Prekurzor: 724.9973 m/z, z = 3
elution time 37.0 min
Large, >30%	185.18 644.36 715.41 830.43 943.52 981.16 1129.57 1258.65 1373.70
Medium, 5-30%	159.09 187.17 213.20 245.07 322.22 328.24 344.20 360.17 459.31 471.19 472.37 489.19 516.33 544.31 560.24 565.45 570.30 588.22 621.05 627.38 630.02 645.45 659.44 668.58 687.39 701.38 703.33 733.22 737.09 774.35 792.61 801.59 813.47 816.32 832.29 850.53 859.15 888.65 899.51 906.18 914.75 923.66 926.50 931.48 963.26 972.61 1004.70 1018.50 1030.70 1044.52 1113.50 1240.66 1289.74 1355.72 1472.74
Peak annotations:
* 159.09 = immonium W
* 185.18 = a2
* 213.20 = b2
* 322.22 = y2
* 328.24 = b3
* 459.31 = y3
* 472.37 = y8++
* 516.33 = y4
* 544.31 = a5
* 565.45 = y9++
* 621.05 = y10-H2O++
* 627.38 = y5-NH3
* 630.02 = y10++
* 644.36 = y5
* 645.45 = y5 isotope
* 687.39 = y11++ or y17+++
* 701.38 = b6
* 715.41 = y6
* 737.09 = y12++
* 792.61 = y13-H2O++
* 801.59 = y13++
* 813.47 = y7-NH3
* 830.43 = y7
* 859.15 = y14++
* 923.66 = y15++
* 943.52 = y8
* 981.16 = y16++
* 1030.70 = y17++
* 1044.52 = b9
* 1129.57 = y9
* 1240.66 = y10-H2O
* 1258.65 = y10
* 1373.70 = y11
* 1472.74 = y12
Suggested sequence: LVDEDEVDEWLDAQGHFR
Match probability: 99%
Mods: none
Monoisotopic mass: 2171.9760 Da
Precursor error: -2.7 ppm
Bonds covered: 16 of 17
Precursor neutral mass: 2171.970 Da
Residues the ladder does not order: F17-R18

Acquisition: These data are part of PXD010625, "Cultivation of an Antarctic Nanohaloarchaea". Sample conditions: run type: fraction series; organism: Candidatus Nanohaloarchaeum antarcticus with Halorubrum lacusprofundi (enrichment co-culture); material: cells (whole cell protein extract); extract: SDS-PAGE gel slice, in-gel trypsin digest; fraction: gel slice 52-95 kDa. Peptides were generated by digestion with trypsin. Measurements were performed with Orbitrap Fusion Lumos as the instrument. Fragment m/z values are accurate only to about 0.5.